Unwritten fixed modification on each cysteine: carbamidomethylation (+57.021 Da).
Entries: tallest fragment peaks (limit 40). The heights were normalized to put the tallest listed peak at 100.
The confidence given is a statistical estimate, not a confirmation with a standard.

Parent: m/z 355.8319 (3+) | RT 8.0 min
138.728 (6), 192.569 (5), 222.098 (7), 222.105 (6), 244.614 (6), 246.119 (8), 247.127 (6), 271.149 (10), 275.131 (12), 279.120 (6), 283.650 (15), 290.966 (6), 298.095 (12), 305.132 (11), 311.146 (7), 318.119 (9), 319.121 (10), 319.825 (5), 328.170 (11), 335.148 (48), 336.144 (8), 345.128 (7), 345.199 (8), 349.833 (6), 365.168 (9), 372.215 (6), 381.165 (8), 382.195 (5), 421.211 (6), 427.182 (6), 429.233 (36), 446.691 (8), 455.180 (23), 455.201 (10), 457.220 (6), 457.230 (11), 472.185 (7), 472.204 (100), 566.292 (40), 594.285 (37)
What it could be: unassigned
Precursor neutral mass: 1064.474 Da

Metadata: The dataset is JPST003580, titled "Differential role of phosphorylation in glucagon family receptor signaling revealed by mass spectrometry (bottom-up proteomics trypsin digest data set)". Material from Homo sapiens was analysed. Experimental condition: strain: FreeStyle 293-F; material: cells; treatment: GIP (1-42); dose: 1 µM; time: 10 min. The protease here was trypsin.